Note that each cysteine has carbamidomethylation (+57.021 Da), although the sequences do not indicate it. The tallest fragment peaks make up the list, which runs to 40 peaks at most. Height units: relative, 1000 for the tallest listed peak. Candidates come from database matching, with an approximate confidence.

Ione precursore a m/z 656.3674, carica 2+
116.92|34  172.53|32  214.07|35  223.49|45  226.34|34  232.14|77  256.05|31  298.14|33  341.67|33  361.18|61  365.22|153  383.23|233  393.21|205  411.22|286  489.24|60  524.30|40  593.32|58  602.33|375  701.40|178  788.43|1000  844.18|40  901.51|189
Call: (pyro)-QVSLLSVLQEGR (confident)
Modifications: cyclisation to pyroglutamate on the N-terminus
Precursor error: +0.6 ppm
Share of listed intensity explained: 86%
Backbone bonds with an ion: 8 of 11
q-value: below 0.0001
Protein match: Putative Mg-chelatase subunit (NVIE_008220, A0A060HIB4)
Organism: Nitrososphaera viennensis
Observed mass: 1310.720 Da
Annotated peaks: {"232.14": "y(2)", "298.14": "b(3)", "361.18": "y(3)", "383.23": "a(4)", "393.21": "b(4)-H2O", "411.22": "b(4)", "489.24": "y(4)", "524.30": "b(5)", "593.32": "b(6)-H2O", "602.33": "y(5)", "701.40": "y(6)", "788.43": "y(7)", "901.51": "y(8)"}

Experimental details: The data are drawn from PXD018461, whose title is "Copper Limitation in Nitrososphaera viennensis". Sampled organism(s): Nitrososphaera viennensis EN76. Conditions of this sample: strain: EN76; material: cells; treatment: copper limitation (TETA chelator); time: 13 days; extract: TRIzol protein extract. Cleaved with trypsin. These spectra were measured on Q Exactive Plus. Multiply charged fragments may be listed at their singly charged m/z, since the data were charge-deconvoluted.